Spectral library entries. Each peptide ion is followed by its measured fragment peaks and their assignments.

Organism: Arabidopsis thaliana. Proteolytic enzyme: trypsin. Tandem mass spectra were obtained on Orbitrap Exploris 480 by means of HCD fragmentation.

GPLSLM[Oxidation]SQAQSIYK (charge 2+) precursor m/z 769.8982
```text
120.0808 269
127.0866 596 <a(2)>
129.1021 755 <y(1)-H2O>
130.0858 173 <y(1)-NH3>
136.0754 382 <immonium Y>
143.1172 96
147.1128 359 <y(1)>
155.0815 1000 <b(2)>
169.0957 92
171.1126 89
173.1279 262 <internal LS-CO>
175.1186 223
180.1022 91
183.1490 200 <internal PL-CO>
186.1238 75
201.1230 194 <internal LS>
204.1314 78
211.1442 124 <internal PL>
215.1399 74
216.0970 74 <internal SQ>
229.1196 73
240.1696 137 <a(3)>
244.0954 67
260.1966 83
268.1651 252 <b(3)>
269.1252 79
292.1656 64 <y(2)-H2O>
298.1763 74 <internal PLS>
310.1769 415 <y(2)>
315.2049 136
320.1621 120
327.2035 87 <a(4)>
337.1877 199 <b(4)-H2O>
355.1964 218 <b(4)>
374.2376 91
387.1990 72
397.2064 164
405.2520 73 <y(3)-H2O>
419.7449 68
423.2665 104 <y(3)>
440.2853 141
450.2670 78 <b(5)-H2O>
510.2936 272 <y(4)>
562.2341 72
597.3063 70 <b(6)-H2O>
638.3423 109 <y(5)>
709.3876 214 <y(6)>
738.3909 75
741.3957 68 <y(13)++>
761.3583 72
766.3761 71
780.3724 81
830.4144 108 <b(8)>
832.3658 74
837.4373 78 <y(7)>
909.4039 198
924.4793 448 <y(8)>
1007.5125 396 <y(9)-CH4SO>
1071.5138 435 <y(9)>
1120.5924 119 <y(10)-CH4SO>
1184.5916 131 <y(10)>
1207.6364 293 <y(11)-CH4SO>
1271.6310 383 <y(11)>
1338.6541 174
```
Assignment confidence: 99%

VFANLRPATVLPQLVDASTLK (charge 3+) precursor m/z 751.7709
```text
120.0807 723 <immonium F>
129.1020 474 <y(1)-H2O>
130.0862 264 <y(1)-NH3>
136.0759 184
147.1128 281 <y(1)>
166.1089 93
169.0964 94 <internal PA>
171.1129 100
175.1190 148
183.1489 163 <internal LP-CO>
185.1277 104
201.1236 220 <internal TV>
211.1444 157 <internal LP>
213.0874 145
219.1487 369 <a(2)>
226.1190 583 <internal PQ>
229.1186 134
229.1545 290
247.1441 150 <b(2)>
260.1961 110 <y(2)>
286.1414 212 <internal VDA>
315.4030 129
328.1161 151
333.9082 89
339.2030 149 <internal LPQ>
354.6908 109
381.0724 100
445.2057 100
457.1565 383
485.7775 114 <b(9)++>
486.2728 120
519.3119 261 <y(5)>
527.7957 117 <y(10)-NH3++>
536.3076 543 <y(10)++>
545.2907 139
553.2956 177 <internal PQLVD>
632.9075 113
634.3407 221 <y(6)>
642.3448 219
701.4045 164 <b(6)>
733.4030 380 <y(7)>
733.7891 110
823.4694 164
845.4966 121
846.4944 634 <y(8)>
926.5334 145
952.5370 170 <b(9)-H2O>
957.5220 139 <y(9)-NH3>
970.5458 407 <b(9)>
974.5427 182 <y(9)>
1004.0795 156 <y(19)++>
1041.6133 293 <a(10)>
1042.5765 153
1069.6090 720 <b(10)>
1071.6063 1000 <y(10)>
1154.7205 487
1155.6830 155
1182.6967 841 <b(11)>
1272.6847 206
1273.7153 201
1471.6969 121
```
Assignment confidence: 99%

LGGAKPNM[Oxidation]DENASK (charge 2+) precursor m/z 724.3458
```text
129.1022 1000 <y(1)-H2O>
130.0859 45 <y(1)-NH3>
147.1127 131 <y(1)>
149.0446 100
181.4842 48
200.1385 86 <a(3)>
221.0800 56
228.1338 188 <b(3)>
234.1446 219 <y(2)>
271.1748 153 <a(4)>
281.0508 76
299.0606 175
299.1717 197 <b(4)>
355.0703 64
359.0281 104
415.0325 60
419.1499 44
419.2247 102 <y(4)>
427.2689 96 <b(5)>
461.7512 57
543.2648 82
548.2656 75 <y(5)>
607.7772 69 <b(12)++>
639.2885 85 <y(12)++>
667.8014 74 <y(13)++>
683.8389 49
692.3430 409 <precursor-CH4SO++>
706.2897 56
707.2637 48
940.4014 57
957.4227 411 <y(9)-CH4SO>
992.4611 50
1021.4249 438 <y(9)>
1204.8375 52
1214.5658 68
```
Assignment confidence: 99%

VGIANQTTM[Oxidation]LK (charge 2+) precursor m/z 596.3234
```text
120.0806 134
129.1021 1000 <a(2)>
130.0859 180 <y(1)-NH3>
136.0755 336
143.1176 228 <internal GI-CO>
147.1126 397 <y(1)>
157.0965 190 <b(2)>
157.1331 78
158.0920 84
159.0761 60
169.0950 56
171.1124 162 <internal GI>
175.1187 402
197.1270 68
201.1228 61
215.1382 100
216.1348 95
226.1178 89
242.1504 61 <internal GIA>
244.0929 59
260.1964 169 <y(2)>
270.1818 244 <b(3)>
285.0102 56
287.0059 64
313.1129 65
313.2230 56
325.1514 91
356.0692 124
357.0684 131
358.0658 135
407.2273 74 <y(3)>
458.2006 87
480.9556 66
502.2860 137
502.6226 93
507.2749 106
508.2776 233 <y(4)>
528.0118 61
539.2833 61
545.3282 107 <y(5)-CH4SO>
549.2804 106
549.5255 61
553.7775 59
590.5891 60
590.9255 78
591.2619 59
609.3239 264 <y(5)>
673.3823 56 <y(6)-CH4SO>
720.3585 90 <y(6)-NH3>
737.3804 128 <y(6)>
747.3581 59
751.3049 87
762.4233 88
787.4244 217 <y(7)-CH4SO>
834.4099 63 <y(7)-NH3>
841.4506 61
851.4260 326 <y(7)>
858.4670 350 <y(8)-CH4SO>
902.4576 93
905.4441 77 <y(8)-NH3>
922.4647 470 <y(8)>
952.4778 123
1028.5750 91 <y(10)-CH4SO>
1092.5706 107 <y(10)>
```
Assignment confidence: 99%

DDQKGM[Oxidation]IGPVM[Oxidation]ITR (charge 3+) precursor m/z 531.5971
```text
120.0806 891
127.0858 134
129.0655 86
129.1021 1000
130.0864 291
131.0813 341
136.0753 415
138.0542 266
141.1015 93
143.1176 277
147.1129 526
155.0805 207
157.1319 126
158.0914 107 <y(1)-NH3>
159.0751 135
159.0909 128
169.1325 186
171.1114 158
173.1278 127
175.1189 506 <y(1)>
185.0913 148
187.1062 92
197.1281 113
199.1792 137
200.1385 90
201.1219 210
203.1017 116
207.1116 94
215.1391 110
218.1475 142
219.1479 161
231.0949 105
288.2014 108
303.2111 173
314.1336 181
346.1354 89 <b(6)++>
366.7046 145 <y(6)++>
385.1693 155
389.2458 114 <y(3)>
434.2245 177
472.2841 201 <y(4)-CH4SO>
513.2732 189
514.2683 142
517.3051 91
536.2805 157 <y(4)>
544.2341 88 <b(5)>
635.3486 150 <y(5)>
644.3306 119
650.3121 102 <b(12)-H2O++>
668.4096 360 <y(6)-CH4SO>
669.3915 87
674.3232 133
691.2686 205 <b(6)>
703.3896 88
717.8701 504
725.4215 141 <y(7)-CH4SO>
732.4070 300 <y(6)>
733.3976 121
736.3307 89
789.4337 118 <y(7)>
793.3513 208
830.4123 102
843.3815 152 <b(8)-H2O>
1044.5272 105
```
Assignment confidence: 99%